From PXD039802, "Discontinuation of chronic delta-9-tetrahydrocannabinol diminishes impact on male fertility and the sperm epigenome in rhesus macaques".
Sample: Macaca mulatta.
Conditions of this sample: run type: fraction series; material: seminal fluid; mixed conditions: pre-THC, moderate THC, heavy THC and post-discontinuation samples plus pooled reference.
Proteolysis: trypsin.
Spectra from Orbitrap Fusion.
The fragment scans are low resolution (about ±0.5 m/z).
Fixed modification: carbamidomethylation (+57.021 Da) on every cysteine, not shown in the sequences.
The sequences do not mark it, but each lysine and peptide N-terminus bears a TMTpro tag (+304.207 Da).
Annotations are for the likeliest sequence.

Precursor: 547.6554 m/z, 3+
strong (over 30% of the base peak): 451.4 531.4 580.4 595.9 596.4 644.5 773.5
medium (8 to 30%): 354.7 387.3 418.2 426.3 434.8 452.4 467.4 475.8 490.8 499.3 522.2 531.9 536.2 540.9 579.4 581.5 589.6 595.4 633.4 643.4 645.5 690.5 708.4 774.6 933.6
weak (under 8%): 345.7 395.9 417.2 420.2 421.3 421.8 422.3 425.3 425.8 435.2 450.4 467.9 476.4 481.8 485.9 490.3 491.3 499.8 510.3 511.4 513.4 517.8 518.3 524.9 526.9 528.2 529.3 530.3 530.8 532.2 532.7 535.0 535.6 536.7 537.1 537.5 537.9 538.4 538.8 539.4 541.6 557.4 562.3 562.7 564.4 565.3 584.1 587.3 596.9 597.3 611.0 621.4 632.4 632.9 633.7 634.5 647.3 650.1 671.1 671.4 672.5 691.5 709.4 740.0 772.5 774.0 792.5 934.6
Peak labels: 451.4 y1 +K, 580.4 y2 +E, 708.4 y3 +Q, 434.8 y4++ +C, 499.3 y5++ +E, 418.2 b1 +I, 644.5 b3 +LI, 773.5 b4 +E, 387.3 b4++, 933.6 b5 +C, 467.4 b5++, 595.9 b7++ +QE, 690.5 y3-H2O, 531.4 b2 or b6++, 452.4 y1 isotope, 581.5 y2 isotope, 645.5 b3 isotope, 709.4 y3 isotope, 934.6 b5 isotope
Match: ILIECQEK 0.99
Modified residues: only the fixed ones; Precursor error: -1.2 ppm; Observed mass: 1639.944 Da; Order not fixed by the main ion series: none